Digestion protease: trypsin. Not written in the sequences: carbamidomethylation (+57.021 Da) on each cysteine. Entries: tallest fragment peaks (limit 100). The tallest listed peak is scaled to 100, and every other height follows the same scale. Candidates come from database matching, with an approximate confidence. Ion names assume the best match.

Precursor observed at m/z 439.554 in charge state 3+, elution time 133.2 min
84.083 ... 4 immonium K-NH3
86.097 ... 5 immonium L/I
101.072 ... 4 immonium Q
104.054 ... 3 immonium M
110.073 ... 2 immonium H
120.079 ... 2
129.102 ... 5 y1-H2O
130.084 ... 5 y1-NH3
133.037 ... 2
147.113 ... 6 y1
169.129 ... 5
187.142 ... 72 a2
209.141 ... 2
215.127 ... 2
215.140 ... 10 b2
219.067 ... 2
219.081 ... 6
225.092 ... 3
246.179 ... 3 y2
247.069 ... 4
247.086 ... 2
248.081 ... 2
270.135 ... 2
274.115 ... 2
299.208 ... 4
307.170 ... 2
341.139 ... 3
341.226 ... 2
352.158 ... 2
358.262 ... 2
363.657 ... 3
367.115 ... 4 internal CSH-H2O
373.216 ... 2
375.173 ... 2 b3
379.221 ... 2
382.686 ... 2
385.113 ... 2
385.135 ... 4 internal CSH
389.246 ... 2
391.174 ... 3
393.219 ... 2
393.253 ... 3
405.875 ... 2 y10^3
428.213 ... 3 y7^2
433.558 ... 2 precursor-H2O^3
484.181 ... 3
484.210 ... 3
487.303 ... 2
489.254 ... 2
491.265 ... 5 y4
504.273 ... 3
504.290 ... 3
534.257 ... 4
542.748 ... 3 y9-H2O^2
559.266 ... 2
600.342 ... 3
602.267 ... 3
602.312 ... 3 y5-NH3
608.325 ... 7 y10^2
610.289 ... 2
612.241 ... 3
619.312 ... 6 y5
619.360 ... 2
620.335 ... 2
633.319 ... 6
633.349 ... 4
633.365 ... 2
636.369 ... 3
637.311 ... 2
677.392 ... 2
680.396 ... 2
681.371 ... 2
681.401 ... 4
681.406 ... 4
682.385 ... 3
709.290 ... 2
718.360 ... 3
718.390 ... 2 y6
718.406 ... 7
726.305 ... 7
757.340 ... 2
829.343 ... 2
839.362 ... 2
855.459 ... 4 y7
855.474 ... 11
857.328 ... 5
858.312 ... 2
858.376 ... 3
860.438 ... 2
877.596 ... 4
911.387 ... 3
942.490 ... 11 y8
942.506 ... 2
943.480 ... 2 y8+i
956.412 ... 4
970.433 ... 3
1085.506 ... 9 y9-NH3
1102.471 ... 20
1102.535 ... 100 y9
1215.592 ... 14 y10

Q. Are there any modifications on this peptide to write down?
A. No, none to report.

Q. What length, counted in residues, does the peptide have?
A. Its length is 11 residues.

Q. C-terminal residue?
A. Lysine, K.

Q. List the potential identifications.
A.
- TICSHVQNMVK: very high